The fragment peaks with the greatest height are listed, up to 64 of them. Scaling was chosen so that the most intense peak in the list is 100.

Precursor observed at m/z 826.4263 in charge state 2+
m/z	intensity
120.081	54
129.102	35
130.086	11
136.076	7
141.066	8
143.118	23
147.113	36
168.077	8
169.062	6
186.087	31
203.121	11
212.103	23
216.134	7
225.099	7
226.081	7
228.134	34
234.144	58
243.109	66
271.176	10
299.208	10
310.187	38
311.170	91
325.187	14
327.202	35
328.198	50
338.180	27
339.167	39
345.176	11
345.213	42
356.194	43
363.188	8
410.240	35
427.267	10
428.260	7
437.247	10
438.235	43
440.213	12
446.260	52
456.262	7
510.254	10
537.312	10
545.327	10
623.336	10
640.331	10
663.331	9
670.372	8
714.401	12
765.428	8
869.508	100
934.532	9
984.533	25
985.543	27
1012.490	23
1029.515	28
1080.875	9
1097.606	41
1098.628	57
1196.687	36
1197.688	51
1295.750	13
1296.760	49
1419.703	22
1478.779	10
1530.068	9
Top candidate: (cam)-QLTNRPFDIFESK
Match confidence: medium
Annotated peaks: 147.11 y1 +K | 234.14 y2 +S | 363.19 y3 +E | 510.25 y4 +F | 623.34 y5 +I | 186.09 b1 +(cam)-Q | 670.37 b5 | 1029.52 b8 +PFD | 129.10 y1-H2O | 130.09 y1-NH3 | 216.13 y2-H2O | 345.18 y3-H2O | 1012.49 b8-NH3 | 271.18 a2 | 120.08 imm. F

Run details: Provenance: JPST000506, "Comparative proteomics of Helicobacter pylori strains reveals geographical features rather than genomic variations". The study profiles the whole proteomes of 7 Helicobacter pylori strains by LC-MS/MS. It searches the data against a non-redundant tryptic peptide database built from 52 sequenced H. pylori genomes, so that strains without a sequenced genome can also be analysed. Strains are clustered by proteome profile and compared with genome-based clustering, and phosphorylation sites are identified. Recorded for this sample: organism: Helicobacter pylori. Protein digestion was performed with trypsin.